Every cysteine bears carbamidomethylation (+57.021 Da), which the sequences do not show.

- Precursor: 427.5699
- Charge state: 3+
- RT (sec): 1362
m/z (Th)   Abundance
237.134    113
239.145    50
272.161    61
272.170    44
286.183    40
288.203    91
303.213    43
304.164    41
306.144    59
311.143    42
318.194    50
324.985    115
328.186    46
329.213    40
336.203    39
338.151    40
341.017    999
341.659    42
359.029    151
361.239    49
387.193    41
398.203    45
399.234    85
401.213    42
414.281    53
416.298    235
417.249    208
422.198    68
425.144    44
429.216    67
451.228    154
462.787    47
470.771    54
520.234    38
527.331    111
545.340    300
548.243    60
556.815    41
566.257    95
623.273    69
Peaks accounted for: b2+ = 237.134 | y2-NH3+ = 286.183 | y2+ = 303.213 | b3-H2O+ = 318.194 | b3+ = 336.203 | internal-ELR = 399.234 | y3+ = 416.298 | b4+ = 451.228 | y4-H2O+ = 527.331 | y4+ = 545.340 | b5-H2O+ = 548.243 | b5+ = 566.257 | b6+ = 623.273
Proposed peptide: HVVDDGLELRK
Confidence in the match: 99%
Modifications: none
Molecular formula: C55H93N17O18
Mass error: -0.5 ppm
Matched intensity: 35%
Backbone bonds with an ion: 8 of 10
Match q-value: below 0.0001

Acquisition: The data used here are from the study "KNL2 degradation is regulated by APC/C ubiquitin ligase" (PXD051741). The analysed material came from Arabidopsis thaliana. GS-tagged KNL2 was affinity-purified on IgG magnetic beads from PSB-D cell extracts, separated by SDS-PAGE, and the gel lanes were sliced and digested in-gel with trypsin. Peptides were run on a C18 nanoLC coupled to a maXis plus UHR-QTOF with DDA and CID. Experimental condition: extract: IgG bead affinity purification, in-gel tryptic digest. The digestion used trypsin. Instrument used: maXis.